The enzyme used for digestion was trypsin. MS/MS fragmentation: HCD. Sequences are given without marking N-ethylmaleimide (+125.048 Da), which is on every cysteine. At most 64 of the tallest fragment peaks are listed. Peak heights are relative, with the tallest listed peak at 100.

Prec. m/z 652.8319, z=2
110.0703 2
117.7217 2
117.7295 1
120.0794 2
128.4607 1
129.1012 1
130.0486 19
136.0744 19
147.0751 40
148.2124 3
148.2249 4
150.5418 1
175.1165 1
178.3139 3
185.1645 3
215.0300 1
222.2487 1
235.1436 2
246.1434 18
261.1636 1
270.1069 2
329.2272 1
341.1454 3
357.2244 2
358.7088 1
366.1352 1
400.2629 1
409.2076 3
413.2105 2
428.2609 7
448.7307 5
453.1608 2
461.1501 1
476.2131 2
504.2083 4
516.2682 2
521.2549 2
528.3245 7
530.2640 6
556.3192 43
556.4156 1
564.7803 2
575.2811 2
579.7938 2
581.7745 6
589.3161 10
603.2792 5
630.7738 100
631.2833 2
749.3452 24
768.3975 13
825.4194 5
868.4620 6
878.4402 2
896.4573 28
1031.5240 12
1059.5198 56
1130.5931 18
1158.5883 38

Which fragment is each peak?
[(1059.5198, "b10"), (556.3192, "b5"), (147.0751, "y1"), (1158.5883, "b11"), (896.4573, "b9"), (749.3452, "y7"), (130.0486, "y1-NH3"), (136.0744, "immonium Y"), (246.1434, "y2"), (1130.5931, "a11"), (768.3975, "b7"), (1031.5240, "a10"), (428.2609, "b4"), (528.3245, "a5"), (530.2640, "b10 2+"), (868.4620, "a9"), (448.7307, "b9 2+"), (825.4194, "b8"), (603.2792, "internal PDGAYV"), (504.2083, "internal PDGAY"), (341.1454, "internal QPD"), (409.2076, "y3"), (579.7938, "b11 2+"), (270.1069, "internal PDG"), (413.2105, "b8 2+"), (521.2549, "b10-H2O 2+"), (357.2244, "b3"), (878.4402, "b9-H2O"), (329.2272, "a3"), (400.2629, "a4")]

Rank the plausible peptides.
RSIAQPDGAYVQ, firm, 99%